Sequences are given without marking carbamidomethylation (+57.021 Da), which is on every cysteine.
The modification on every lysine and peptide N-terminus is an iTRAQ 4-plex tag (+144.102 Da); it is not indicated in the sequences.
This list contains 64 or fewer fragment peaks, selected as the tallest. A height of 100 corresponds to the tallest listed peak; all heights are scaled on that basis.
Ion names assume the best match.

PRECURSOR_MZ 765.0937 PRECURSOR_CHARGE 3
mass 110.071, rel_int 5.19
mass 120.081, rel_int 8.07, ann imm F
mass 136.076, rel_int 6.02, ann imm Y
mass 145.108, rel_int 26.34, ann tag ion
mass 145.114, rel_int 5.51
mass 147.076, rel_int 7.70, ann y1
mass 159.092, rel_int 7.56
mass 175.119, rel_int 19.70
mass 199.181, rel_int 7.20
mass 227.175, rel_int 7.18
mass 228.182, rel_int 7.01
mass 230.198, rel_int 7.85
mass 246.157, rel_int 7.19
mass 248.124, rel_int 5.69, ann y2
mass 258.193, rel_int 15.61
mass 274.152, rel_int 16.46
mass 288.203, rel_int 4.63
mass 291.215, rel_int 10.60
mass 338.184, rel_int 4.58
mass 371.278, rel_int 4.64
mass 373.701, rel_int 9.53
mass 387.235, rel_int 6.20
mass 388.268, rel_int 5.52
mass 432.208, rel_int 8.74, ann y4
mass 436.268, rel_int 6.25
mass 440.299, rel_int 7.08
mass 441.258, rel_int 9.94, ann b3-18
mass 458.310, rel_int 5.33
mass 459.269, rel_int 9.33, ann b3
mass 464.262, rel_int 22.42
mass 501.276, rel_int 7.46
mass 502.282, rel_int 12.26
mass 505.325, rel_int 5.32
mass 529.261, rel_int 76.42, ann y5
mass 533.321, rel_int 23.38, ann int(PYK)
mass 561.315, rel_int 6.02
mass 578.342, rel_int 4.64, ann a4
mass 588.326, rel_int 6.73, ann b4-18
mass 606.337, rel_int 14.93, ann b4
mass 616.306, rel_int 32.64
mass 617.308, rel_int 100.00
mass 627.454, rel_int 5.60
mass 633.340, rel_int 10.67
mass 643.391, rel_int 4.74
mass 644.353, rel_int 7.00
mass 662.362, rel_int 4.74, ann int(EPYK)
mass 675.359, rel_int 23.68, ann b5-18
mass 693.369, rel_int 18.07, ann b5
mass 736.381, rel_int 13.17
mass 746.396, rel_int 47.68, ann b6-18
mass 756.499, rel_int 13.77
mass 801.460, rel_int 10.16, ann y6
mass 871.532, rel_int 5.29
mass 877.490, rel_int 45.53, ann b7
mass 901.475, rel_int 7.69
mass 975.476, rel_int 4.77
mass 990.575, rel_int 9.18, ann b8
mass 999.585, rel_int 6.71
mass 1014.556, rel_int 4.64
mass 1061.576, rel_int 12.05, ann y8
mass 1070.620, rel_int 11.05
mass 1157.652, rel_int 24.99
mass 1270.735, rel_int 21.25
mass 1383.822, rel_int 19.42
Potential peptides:
1) VNTFSALLLEPYKPPSTQ [0.99]
Modifications: only the fixed ones
Formula: C101[13C]6H169N23[15N]2O30
Error: -0.7 ppm
Backbone bonds with an ion: 11 of 17
Protein match: ATPase GET3 (Get3, O54984)
Protein positions: 331-348
Organism: Mus musculus

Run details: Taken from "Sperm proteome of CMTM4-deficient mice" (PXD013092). The sample was taken from Mus musculus. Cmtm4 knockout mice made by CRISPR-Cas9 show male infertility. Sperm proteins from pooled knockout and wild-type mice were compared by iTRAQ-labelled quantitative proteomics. Sample details: material: sperm; itraq mix: Cmtm4 knockout and wild type. The digest was prepared with trypsin. Recorded on Q Exactive.